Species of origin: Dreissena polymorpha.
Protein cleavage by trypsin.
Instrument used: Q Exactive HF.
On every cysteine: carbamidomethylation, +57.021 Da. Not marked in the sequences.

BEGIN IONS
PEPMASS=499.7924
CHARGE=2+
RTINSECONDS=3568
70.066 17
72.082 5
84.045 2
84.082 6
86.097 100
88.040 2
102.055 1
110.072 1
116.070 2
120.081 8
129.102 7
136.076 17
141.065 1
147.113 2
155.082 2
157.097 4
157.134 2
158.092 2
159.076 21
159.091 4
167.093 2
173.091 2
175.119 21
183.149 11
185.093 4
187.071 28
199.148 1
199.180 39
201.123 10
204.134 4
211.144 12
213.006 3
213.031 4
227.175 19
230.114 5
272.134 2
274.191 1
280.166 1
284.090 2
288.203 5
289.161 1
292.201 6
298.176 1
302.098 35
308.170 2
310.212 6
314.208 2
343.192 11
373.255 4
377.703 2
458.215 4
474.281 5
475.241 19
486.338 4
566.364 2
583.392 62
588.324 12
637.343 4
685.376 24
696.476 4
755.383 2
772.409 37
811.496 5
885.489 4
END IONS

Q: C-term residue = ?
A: It is arginine (R).

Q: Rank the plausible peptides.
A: ILSPIWNR (confidence 0.99)

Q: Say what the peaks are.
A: 86.097 [immonium L/I], 199.180 [a2], 772.409 [y6], 685.376 [y5], 175.119 [y1], 475.241 [y3], 227.175 [b2], 70.066 [immonium P], 211.144 [internal PI], 588.324 [y4], 343.192 [y5 2+], 183.149 [internal PI-CO], 201.123 [internal LS], 885.489 [y7], 159.091 [immonium W], 185.093 [internal SP], 157.097 [internal SP-CO], 458.215 [y3-NH3], 158.092 [y1-NH3], 272.134 [y2-NH3], 314.208 [b3], 755.383 [y6-NH3], 377.703 [y6-H2O 2+], 280.166 [internal LSP-H2O], 289.161 [y2], 298.176 [internal LSP]

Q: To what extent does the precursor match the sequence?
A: By calculation the m/z is 499.7927, which means an error of -0.7 ppm.